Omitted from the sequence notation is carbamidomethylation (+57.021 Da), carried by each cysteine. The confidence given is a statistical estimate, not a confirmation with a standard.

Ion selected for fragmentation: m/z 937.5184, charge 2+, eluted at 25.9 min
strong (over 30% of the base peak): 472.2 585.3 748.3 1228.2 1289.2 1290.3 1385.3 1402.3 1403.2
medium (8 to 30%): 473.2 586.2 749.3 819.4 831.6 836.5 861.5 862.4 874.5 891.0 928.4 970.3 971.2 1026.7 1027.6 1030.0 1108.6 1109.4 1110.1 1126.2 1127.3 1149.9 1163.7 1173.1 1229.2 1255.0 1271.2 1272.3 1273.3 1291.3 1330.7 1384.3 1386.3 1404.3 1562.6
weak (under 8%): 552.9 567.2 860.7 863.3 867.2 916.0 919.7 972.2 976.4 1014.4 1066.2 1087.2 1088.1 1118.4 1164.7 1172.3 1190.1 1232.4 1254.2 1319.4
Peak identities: 472.2 [y4]; 585.3 [y5]; 748.3 [y6]; 861.5 [y7]; 1118.4 [y10]; 1319.4 [y12]; 1562.6 [y14]; 831.6 [y15(2+)]; 567.2 [y5-18]; 1108.6 [b11-18]; 928.4 [prec-18(2+)]; 473.2 [y4+i]; 586.2 [y5+i]; 749.3 [y6+i]; 862.4 [y7+i]; 1109.4 [b11-18+i]
Peptide candidates: {"VLVDQSNGSLLYLPLDK": 0.99}
Modified residues: none
Formula: C85H140N20O27
Mass error: +1.4 ppm
Cleavages seen: 8 of 16
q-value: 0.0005

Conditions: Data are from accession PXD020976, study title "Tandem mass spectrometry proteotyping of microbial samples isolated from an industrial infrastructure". Protein cleavage by trypsin. Tandem mass spectra were obtained on LTQ Orbitrap. Low-resolution MS/MS; allow 0.5 m/z on fragment masses.